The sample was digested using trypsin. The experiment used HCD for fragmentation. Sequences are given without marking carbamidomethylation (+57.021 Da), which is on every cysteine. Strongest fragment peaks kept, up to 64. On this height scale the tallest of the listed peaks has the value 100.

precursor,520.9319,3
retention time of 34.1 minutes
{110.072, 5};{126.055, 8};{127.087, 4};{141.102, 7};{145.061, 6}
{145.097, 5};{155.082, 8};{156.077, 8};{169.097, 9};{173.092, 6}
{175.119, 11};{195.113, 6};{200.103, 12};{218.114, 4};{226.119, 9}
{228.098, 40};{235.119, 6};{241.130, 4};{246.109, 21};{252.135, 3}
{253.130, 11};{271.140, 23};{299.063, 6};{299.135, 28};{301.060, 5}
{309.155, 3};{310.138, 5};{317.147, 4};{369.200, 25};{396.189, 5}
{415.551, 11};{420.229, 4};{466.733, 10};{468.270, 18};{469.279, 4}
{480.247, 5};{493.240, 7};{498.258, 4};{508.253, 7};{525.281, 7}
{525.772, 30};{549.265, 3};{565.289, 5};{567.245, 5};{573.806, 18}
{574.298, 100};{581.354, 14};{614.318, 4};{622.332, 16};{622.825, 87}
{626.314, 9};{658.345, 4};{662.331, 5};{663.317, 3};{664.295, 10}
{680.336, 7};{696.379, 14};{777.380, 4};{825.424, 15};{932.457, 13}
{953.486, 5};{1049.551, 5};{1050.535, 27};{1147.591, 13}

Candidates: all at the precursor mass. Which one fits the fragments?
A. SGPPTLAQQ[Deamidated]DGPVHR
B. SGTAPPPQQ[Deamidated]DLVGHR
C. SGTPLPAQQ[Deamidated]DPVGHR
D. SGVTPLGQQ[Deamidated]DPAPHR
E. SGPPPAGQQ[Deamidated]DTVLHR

Option: B; peptide: SGTAPPPQQ[Deamidated]DLVGHR. Per candidate, the matched b and y ions number 3 for A, 16 for B, 7 for C, 2 for D and 2 for E.

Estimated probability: 98%
Fragment annotation: {"110.07": "imm(H)", "141.10": "internal AP-CO", "145.06": "b2", "145.10": "internal TA-CO", "155.08": "internal TA-H2O", "169.10": "internal AP", "173.09": "internal TA", "175.12": "y1", "195.11": "internal PP", "218.11": "a3", "226.12": "internal PQ", "228.10": "b3-H2O", "246.11": "b3", "299.14": "b4-H2O", "317.15": "b4", "369.20": "y3", "396.19": "b5-H2O", "420.23": "internal PPPQ", "468.27": "y4", "493.24": "b6-H2O", "525.77": "y9^2+", "549.27": "internal PPPQQ[Deamidated]", "565.29": "y10-H2O^2+", "567.25": "internal PPQQ[Deamidated]D", "574.30": "y10^2+", "581.35": "y5", "614.32": "y11-NH3^2+", "622.83": "y11^2+", "658.35": "y12^2+", "664.30": "internal PPPQQ[Deamidated]D", "696.38": "y6", "825.42": "y7", "953.49": "y8", "1050.54": "y9", "1147.59": "y10"}